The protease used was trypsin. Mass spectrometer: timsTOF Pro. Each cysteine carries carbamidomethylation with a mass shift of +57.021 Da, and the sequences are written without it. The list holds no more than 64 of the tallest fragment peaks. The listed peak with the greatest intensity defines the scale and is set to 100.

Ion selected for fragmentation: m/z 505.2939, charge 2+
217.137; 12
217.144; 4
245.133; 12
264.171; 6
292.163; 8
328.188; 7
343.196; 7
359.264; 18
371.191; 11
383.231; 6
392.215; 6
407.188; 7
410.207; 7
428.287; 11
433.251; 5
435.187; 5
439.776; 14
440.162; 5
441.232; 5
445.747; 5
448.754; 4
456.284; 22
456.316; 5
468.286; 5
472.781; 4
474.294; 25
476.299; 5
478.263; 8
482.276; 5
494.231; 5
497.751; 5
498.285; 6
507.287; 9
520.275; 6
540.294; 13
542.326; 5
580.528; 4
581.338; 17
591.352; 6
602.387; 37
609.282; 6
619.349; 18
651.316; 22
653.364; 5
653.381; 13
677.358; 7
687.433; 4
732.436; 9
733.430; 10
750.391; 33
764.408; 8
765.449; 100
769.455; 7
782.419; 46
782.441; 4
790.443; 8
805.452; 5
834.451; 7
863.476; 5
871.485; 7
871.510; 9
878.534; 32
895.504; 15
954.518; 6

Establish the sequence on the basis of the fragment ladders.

Precursor m/z 505.2939 at 2+ works out to 1008.573 Da neutral mass.

y series, read from the C-terminus, beginning at water plus a proton (19.018):
y? 359.264: +340.246 = a stretch of undetermined residues
y? 474.294: +115.030 = D
y? 602.387: +128.093 = K
y? 765.449: +163.062 = Y
y? 878.534: +113.085 = L/I
Taking the last y ion from MH+ leaves 131.05 = M

The b ions, taken from the N-terminus, build up from a proton (1.007):
b2 245.133: +244.126 = a gap that could be F + P, or L/I + M
b? 651.316: +406.183 = a stretch of undetermined residues
b? 750.391: +99.075 = V
b? 863.476: +113.085 = L/I
Remaining mass between the last b ion and MH+ - H2O: 128.09 = K

We match the spectrum to MLYKDVLK, calculated mass 1008.568 Da. The mass differences alone cannot distinguish L from I.

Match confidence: near certain
Marked peaks: 217.14 = a2 | 245.13 = b2 | 328.19 = internal DVL | 343.20 = internal KDV | 359.26 = y3 | 383.23 = y6++ | 439.78 = y7++ | 456.28 = y4-H2O | 474.29 = y4 | 520.28 = internal LYKD | 602.39 = y5 | 651.32 = b5 | 750.39 = b6 | 765.45 = y6 | 863.48 = b7 | 878.53 = y7